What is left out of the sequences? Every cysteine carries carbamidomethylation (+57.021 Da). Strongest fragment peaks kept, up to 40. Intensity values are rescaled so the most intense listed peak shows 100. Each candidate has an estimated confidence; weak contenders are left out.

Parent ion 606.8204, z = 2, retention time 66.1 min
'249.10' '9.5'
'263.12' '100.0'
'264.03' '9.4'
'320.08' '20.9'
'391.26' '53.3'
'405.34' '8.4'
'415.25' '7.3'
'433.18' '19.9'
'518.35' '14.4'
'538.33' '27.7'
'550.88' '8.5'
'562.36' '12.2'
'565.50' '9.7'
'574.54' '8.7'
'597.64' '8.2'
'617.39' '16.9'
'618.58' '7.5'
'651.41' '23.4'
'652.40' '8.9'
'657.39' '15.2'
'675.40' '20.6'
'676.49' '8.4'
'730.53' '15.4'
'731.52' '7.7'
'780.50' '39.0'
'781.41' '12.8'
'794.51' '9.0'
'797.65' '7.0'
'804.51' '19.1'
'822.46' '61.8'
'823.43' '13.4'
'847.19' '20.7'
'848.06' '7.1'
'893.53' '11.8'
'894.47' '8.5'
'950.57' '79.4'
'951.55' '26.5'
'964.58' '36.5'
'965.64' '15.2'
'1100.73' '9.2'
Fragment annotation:
* 263.12 = y2
* 391.26 = y3
* 538.33 = y4
* 651.41 = y5
* 780.50 = y6
* 893.53 = y7
* 964.58 = y8
* 249.10 = b2
* 320.08 = b3
* 433.18 = b4
* 562.36 = b5
* 675.40 = b6
* 822.46 = b7
* 950.57 = b8
* 415.25 = b4-18
* 657.39 = b6-18
* 804.51 = b7-18
* 405.34 = a4
* 652.40 = y5 iso1
* 676.49 = b6 iso1
* 781.41 = y6 iso1
* 823.43 = b7 iso1
* 894.47 = y7 iso1
* 951.55 = b8 iso1
* 965.64 = y8 iso1
Suggested sequence: TM[Oxidation]ALELFKPF
Certainty: 0.99
Modifications: oxidation on M2; Share of listed intensity explained: 81%; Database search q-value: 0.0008; Neutral mass: 1211.626 Da; Cleavage: one end was not made by the enzyme

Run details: The sample originates from Cutibacterium granulosum DSM 20700. Digestion enzyme: trypsin. For these measurements the instrument was Orbitrap Fusion Lumos and fragmentation was done by CID. Fragment tolerance: 0.5 m/z.